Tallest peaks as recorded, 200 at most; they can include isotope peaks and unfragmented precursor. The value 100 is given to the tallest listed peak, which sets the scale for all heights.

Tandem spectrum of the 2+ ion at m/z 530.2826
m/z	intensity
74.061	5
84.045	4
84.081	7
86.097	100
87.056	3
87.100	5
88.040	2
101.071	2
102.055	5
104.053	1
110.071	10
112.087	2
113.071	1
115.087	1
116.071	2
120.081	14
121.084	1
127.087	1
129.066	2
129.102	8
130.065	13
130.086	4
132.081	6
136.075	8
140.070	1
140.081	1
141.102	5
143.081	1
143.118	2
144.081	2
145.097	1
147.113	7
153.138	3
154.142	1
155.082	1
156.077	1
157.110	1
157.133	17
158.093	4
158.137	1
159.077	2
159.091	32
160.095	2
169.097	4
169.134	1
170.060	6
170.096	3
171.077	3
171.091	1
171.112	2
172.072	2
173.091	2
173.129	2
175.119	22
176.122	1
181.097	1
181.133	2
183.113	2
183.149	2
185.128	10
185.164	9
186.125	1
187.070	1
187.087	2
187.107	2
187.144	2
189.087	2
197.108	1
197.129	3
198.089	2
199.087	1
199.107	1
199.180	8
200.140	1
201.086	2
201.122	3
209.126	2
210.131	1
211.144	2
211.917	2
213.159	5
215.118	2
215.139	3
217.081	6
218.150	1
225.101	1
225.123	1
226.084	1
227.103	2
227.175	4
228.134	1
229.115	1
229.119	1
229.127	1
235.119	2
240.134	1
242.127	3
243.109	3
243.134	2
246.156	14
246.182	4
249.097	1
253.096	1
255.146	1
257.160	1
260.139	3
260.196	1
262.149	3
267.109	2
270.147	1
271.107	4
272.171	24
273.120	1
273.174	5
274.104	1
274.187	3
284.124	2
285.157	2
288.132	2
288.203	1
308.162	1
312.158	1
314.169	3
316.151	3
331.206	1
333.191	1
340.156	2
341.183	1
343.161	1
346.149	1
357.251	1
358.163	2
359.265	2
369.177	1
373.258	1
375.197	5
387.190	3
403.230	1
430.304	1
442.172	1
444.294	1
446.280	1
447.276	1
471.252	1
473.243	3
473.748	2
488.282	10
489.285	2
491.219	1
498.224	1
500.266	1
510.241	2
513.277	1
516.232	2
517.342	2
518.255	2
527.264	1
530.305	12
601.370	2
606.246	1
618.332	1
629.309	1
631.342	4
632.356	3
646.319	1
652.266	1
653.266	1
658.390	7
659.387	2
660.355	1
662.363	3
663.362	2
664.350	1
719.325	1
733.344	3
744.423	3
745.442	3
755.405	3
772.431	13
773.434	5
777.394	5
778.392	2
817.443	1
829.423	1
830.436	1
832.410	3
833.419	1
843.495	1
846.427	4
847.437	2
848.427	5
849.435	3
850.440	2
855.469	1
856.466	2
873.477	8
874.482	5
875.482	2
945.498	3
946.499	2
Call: WTNGILEAR (confidence 99%)
Mods: none
Calculated mass: 1058.5509 Da
Error: -0.2 ppm
Share of listed intensity explained: 39%
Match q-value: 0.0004
Observed mass: 1058.551 Da
Assigned peaks: 175.119 [y1]; 246.156 [y2]; 375.197 [y3]; 488.282 [y4]; 601.370 [y5]; 658.390 [y6]; 772.431 [y7]; 873.477 [y8]; 288.132 [b2]; 157.110 [y1-H2O]; 158.093 [y1-NH3]; 229.127 [y2-NH3]; 471.252 [y4-NH3]; 755.405 [y7-NH3]; 855.469 [y8-H2O]; 442.172 [b4-NH3]; 260.139 [a2]; 273.120 [internal-TNG]; 285.157 [internal-NGI]; 314.169 [internal-LEA]; 74.061 [T immonium]; 84.045 [E-H2O immonium]; 86.097 [L/I immonium]; 87.056 [N immonium]; 102.055 [E immonium]; 112.087 [R-NH3 immonium]; 159.091 [W immonium]; 87.100 [L/I immonium 13C]; 160.095 [W immonium 13C]; 176.122 [y1 13C]; 489.285 [y4 13C]; 773.434 [y7 13C]; 874.482 [y8 13C]; 875.482 [y8 13C2]

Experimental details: Experimental condition: organism: human gut metagenome; material: feces. Proteins were digested with trypsin. Instrument used: Q Exactive HF.